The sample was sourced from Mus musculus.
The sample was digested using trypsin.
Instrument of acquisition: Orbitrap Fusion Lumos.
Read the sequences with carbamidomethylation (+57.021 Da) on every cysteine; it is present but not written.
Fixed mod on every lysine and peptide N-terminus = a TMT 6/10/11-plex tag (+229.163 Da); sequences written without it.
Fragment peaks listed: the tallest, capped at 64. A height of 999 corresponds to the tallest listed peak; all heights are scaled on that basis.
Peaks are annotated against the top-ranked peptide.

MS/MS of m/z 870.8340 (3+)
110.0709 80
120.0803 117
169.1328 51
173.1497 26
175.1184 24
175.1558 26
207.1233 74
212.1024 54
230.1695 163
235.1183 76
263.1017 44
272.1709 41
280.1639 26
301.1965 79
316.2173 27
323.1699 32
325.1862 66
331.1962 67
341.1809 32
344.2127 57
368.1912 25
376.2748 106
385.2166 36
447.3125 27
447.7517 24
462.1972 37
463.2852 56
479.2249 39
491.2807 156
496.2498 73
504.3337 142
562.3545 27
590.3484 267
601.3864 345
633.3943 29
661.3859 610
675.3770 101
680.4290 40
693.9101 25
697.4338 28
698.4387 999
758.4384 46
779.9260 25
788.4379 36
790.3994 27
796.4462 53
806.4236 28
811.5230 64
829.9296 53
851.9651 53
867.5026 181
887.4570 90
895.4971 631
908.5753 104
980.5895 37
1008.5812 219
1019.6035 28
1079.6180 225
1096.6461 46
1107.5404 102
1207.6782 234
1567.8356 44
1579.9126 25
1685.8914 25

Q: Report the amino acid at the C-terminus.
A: The residue is lysine (K).

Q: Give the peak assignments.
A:
y5	698.4387
b6	895.4971
b4	661.3859
y4	601.3864
b3	590.3484
b9	1207.6782
b8	1079.6180
b7	1008.5812
a6	867.5026
cleaved tag	230.1695
b2	491.2807
y3	504.3337
immonium F	120.0803
y1	376.2748
y7	908.5753
immonium H	110.0709
y4^2+	301.1965
int PH	235.1183
int PH-CO	207.1233
int PVGNQ	496.2498
int QPV	325.1862
y6	811.5230
b1	344.2127
a2	463.2852
b14^2+	851.9651
b5	758.4384
a7	980.5895
int PPGA	323.1699
a4	633.3943
y8-NH3	1019.6035
y2	447.3125
a3	562.3545
a1	316.2173
b14-NH3	1685.8914
int PVGN	368.1912

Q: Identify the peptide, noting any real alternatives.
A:
#1 NFVAPHLAQPVGNQPLPPGAK (almost certain)